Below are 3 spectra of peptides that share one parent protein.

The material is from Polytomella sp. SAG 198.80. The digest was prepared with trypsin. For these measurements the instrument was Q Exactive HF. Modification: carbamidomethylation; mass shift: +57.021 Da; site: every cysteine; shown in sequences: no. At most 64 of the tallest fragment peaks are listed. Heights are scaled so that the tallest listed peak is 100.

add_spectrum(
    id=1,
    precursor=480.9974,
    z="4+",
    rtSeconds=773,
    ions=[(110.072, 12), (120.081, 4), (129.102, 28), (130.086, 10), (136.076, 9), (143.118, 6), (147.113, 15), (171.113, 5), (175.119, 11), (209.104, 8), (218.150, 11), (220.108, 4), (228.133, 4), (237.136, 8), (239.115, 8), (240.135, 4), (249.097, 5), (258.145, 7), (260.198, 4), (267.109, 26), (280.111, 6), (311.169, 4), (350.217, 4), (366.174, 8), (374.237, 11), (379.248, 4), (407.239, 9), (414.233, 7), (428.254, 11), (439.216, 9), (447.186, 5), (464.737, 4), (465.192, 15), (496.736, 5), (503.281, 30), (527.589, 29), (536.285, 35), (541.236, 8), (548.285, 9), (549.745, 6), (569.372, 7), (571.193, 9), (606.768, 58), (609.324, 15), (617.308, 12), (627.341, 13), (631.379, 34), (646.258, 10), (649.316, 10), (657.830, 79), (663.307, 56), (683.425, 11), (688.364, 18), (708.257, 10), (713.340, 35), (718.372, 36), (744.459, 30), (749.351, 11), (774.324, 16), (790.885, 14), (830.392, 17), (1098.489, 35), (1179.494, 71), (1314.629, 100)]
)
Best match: AGLVHEPDNDELKEGVAK, 99%
Annotated peaks: immonium H at 110.07 | y1-H2O at 129.10 | y1-NH3 at 130.09 | y1 at 147.11 | y2 at 218.15 | int. GVA at 228.13 | int. LVH at 350.22 | int. VHE at 366.17 | y4 at 374.24 | int. GLVH at 407.24 | int. KEGV at 414.23 | y8-H2O++ at 428.25 | y5 at 503.28 | y14+++ at 527.59 | y17+++ at 617.31 | y6 at 631.38 | y12-NH3++ at 649.32 | y12++ at 657.83 | y13-H2O++ at 713.34 | y7 at 744.46 | y14++ at 790.89

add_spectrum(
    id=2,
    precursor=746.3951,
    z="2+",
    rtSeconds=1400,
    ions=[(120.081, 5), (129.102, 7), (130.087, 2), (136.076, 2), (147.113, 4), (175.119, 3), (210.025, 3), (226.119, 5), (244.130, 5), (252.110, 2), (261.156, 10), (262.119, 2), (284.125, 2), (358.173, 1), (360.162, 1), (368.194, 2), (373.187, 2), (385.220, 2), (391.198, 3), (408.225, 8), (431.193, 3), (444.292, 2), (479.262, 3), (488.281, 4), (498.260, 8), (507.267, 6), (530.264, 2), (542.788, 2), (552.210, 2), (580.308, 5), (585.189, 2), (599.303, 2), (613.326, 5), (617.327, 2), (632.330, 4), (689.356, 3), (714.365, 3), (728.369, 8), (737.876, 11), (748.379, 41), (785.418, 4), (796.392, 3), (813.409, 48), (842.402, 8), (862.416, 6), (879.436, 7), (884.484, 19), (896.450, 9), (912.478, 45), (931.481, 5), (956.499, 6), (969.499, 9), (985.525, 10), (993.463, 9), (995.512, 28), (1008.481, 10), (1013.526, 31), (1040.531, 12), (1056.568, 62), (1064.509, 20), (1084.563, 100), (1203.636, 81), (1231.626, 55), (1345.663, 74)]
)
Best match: LDRVEEAVTAFNK, 99%
Annotated peaks: immonium F at 120.08 | y1-H2O at 129.10 | y1-NH3 at 130.09 | y1 at 147.11 | y2-NH3 at 244.13 | y2 at 261.16 | int. FN at 262.12 | b3-NH3 at 368.19 | b3 at 385.22 | y3-NH3 at 391.20 | y3 at 408.23 | y4 at 479.26 | b9-H2O++ at 498.26 | b9++ at 507.27 | b10++ at 542.79 | y5 at 580.31 | b5 at 613.33 | y11++ at 632.33 | prec-NH3++ at 737.88 | a7 at 785.42 | b7-NH3 at 796.39 | b7 at 813.41 | a8 at 884.48 | b8 at 912.48 | a9 at 985.53 | b9-H2O at 995.51 | b9 at 1013.53 | a10 at 1056.57 | b10 at 1084.56 | a11 at 1203.64 | b11 at 1231.63 | b12 at 1345.66

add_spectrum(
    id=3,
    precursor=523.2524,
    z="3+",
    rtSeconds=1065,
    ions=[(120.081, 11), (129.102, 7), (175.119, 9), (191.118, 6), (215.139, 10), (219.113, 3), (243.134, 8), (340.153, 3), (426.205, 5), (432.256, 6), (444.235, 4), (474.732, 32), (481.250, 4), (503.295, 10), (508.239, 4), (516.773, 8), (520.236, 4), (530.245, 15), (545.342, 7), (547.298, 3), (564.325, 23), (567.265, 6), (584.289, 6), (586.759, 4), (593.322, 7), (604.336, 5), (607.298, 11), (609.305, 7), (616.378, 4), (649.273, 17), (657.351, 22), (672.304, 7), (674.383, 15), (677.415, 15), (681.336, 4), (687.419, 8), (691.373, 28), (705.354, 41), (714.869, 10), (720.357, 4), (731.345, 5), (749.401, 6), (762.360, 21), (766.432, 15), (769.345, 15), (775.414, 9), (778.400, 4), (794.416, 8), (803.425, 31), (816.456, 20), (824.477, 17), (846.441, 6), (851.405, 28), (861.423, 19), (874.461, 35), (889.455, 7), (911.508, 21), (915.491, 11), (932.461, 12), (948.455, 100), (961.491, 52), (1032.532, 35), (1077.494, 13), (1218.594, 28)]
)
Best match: FAMGEASAEELKER, 99%
Annotated peaks: immonium F at 120.08 | y1 at 175.12 | a2 at 191.12 | b2 at 219.11 | y3 at 432.26 | y8++ at 481.25 | y9++ at 516.77 | y4 at 545.34 | y5-NH3 at 657.35 | y5 at 674.38 | y6 at 803.43 | y7 at 874.46 | y8 at 961.49 | y9 at 1032.53 | y11 at 1218.59

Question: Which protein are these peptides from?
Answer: STI1 domain-containing protein (PPAR00522_LOCUS22116, A0A7S0VN33, Polytomella parva).

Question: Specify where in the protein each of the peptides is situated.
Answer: LDRVEEAVTAFNK (355-367), AGLVHEPDNDELKEGVAK (500-517), FAMGEASAEELKER (525-538).

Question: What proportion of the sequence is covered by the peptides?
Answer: Sequence coverage is 8% (45 of 596 residues).